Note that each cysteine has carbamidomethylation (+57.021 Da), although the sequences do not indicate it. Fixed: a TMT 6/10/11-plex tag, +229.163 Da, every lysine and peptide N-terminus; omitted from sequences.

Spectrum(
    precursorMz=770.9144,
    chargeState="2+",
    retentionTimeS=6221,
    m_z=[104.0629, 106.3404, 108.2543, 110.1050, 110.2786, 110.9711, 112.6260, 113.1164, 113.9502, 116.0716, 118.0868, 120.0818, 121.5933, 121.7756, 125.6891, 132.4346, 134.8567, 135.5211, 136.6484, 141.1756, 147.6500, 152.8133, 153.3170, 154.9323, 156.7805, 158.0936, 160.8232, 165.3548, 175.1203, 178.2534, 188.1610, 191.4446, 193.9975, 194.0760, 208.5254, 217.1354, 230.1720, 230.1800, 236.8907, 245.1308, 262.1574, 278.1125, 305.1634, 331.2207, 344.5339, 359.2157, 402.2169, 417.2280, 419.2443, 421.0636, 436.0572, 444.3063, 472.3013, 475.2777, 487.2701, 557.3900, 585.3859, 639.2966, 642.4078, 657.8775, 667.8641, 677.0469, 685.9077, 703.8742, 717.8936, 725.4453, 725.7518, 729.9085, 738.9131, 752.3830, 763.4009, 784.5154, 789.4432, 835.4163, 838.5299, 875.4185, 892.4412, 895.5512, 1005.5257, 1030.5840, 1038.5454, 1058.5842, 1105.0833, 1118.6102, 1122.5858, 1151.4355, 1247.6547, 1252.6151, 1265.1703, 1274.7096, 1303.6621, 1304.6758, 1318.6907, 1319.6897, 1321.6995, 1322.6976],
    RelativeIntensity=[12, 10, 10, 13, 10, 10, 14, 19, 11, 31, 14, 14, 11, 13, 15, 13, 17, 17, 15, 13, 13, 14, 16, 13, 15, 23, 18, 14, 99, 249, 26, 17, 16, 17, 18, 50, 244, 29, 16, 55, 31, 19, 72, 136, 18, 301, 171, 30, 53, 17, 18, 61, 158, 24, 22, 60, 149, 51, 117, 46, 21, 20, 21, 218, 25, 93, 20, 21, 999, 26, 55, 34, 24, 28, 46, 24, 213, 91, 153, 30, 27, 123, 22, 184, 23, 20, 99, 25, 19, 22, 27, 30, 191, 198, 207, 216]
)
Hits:
1. ELLGM(+15.99)LGM(+31.99)PFR (prob. 85%)
2. none of these (prob. 15%)
Formula: C65[13C]4H114N15[15N]O19S2
Monoisotopic mass: 1539.7992 Da
Error: +9.8 ppm
Share of listed intensity explained: 58%
Bond coverage: 8 of 10
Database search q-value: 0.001
Source protein: Large ribosomal subunit protein uL5 (rplE, B8G1X8)
Position in protein: 168-178
Organism: Desulfitobacterium hafniense
Annotation: 120.08 -> Imm-F; 158.09 -> y1-NH3; 175.12 -> y1; 230.17 -> intact tag; 305.16 -> y2-NH3; 331.22 -> a1; 359.22 -> b1; 402.22 -> y3-NH3; 419.24 -> y3; 444.31 -> a2; 472.30 -> b2; 557.39 -> a3; 585.39 -> b3; 639.30 -> y5; 642.41 -> b4; 725.45 -> b5-CH4SO; 738.91 -> parent-CH4SO^2; 752.38 -> y6; 789.44 -> b5; 835.42 -> y7-CH4SO; 838.53 -> b6-CH4SO; 892.44 -> y8-CH4SO; 895.55 -> b7-CH4SO; 1005.53 -> y9-CH4SO; 1058.58 -> b8-CH4SO; 1118.61 -> y10-CH4SO; 1122.59 -> b8

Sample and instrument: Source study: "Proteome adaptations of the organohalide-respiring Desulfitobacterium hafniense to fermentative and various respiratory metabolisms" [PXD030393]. The analysed material came from Desulfitobacterium hafniense DCB-2. Sample conditions: strain: DCB-2; material: cells; extract: OFF-Gel peptide fraction; fraction: 06. Proteins were cut into peptides with trypsin. Instrument: Orbitrap Fusion Lumos, HCD.